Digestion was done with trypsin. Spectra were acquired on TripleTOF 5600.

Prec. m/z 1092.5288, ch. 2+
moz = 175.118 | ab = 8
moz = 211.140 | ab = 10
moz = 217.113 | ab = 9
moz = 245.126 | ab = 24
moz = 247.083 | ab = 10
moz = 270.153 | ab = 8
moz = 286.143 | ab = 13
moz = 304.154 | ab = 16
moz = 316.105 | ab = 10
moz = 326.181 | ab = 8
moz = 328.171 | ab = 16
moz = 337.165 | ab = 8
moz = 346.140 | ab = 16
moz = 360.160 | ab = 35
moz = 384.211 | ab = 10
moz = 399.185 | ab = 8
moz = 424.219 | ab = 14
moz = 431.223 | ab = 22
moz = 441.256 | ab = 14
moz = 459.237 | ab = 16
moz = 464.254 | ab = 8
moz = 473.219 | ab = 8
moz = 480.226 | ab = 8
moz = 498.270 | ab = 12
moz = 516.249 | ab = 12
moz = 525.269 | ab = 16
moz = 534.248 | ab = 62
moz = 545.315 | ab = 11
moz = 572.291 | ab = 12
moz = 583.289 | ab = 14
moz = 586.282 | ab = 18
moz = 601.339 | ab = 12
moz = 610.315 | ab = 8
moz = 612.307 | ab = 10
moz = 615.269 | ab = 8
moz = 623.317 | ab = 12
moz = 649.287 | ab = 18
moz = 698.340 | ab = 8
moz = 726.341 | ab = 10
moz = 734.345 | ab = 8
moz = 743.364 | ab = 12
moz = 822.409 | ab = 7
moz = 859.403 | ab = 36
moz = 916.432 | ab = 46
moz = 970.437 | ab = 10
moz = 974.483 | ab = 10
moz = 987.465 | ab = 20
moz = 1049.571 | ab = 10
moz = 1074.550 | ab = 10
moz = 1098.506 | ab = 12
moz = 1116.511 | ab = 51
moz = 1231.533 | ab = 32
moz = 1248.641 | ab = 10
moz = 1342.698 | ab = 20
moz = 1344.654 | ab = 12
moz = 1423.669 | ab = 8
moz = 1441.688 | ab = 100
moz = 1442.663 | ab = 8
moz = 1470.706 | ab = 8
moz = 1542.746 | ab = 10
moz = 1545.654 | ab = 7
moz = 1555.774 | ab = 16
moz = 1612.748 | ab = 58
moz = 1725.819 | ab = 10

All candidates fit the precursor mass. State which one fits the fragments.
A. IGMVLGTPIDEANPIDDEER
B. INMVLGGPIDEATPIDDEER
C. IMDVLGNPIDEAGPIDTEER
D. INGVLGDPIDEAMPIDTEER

The answer is C. Matching the b and y ions to the spectrum gives 1 for A, 1 for B, 14 for C and 4 for D.

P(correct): 0.99
Peak assignments:
175.12: y1
245.13: b2
346.14: internal MDV
360.16: b3
516.25: y4-H2O
534.25: y4
649.29: y5
726.34: b7-NH3
743.36: b7
822.41: b8-H2O
859.40: y7
916.43: y8
970.44: y9-NH3
987.47: y9
1098.51: y10-H2O
1116.51: y10
1231.53: y11
1344.65: y12
1423.67: y13-H2O
1441.69: y13
1612.75: y15
1725.82: y16